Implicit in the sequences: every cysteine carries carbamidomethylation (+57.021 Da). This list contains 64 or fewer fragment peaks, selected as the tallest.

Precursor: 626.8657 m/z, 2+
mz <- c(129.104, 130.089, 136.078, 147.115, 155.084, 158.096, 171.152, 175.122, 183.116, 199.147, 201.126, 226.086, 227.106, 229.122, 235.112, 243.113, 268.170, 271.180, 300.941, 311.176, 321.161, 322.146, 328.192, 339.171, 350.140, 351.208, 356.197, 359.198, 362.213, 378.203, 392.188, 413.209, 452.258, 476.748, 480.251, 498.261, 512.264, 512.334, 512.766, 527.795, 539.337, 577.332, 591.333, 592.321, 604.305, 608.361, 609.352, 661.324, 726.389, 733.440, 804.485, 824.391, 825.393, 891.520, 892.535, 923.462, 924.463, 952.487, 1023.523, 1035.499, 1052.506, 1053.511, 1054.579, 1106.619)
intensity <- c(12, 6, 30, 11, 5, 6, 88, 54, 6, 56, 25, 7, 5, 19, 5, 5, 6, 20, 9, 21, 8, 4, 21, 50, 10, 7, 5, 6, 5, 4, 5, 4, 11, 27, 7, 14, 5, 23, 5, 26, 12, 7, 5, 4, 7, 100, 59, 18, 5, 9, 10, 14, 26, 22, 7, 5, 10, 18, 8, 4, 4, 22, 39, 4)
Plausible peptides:
1. VVYSAGRPYLK [0.99]
Formula: C59H93N15O15
Calculated mass: 1251.6976 Da
Error: +15.4 ppm
Bonds covered: 6 of 10
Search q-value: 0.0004
Explained peaks: 129.104 y1-H2O+, 130.089 y1-NH3+, 136.078 imm Y, 147.115 y1+, 171.152 a2+, 199.147 b2+, 322.146 internal-YSA, 362.213 b3+, 527.795 y9++, 577.332 y10++, 733.440 y6+, 804.485 y7+, 891.520 y8+, 1054.579 y9+, 1106.619 b10+
Likely co-fragmented peptide: VVEVYGPESSGK [z=2] - 328.192 b3+, 378.203 y4+, 604.305 y6+, 661.324 y7+, 824.391 y8+, 923.462 y9+, 1052.506 y10+

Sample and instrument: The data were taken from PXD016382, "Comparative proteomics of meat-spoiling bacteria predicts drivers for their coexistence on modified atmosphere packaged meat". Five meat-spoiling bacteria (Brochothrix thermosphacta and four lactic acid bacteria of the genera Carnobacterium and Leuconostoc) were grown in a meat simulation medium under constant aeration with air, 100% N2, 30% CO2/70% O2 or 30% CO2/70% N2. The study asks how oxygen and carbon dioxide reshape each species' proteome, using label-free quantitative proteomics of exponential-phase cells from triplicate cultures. Conditions of this sample: material: bacterial cells; medium: meat simulation medium; time: exponential growth phase. Proteolysis was carried out with trypsin. Acquisition details: instrument Q Exactive HF-X, fragmentation HCD.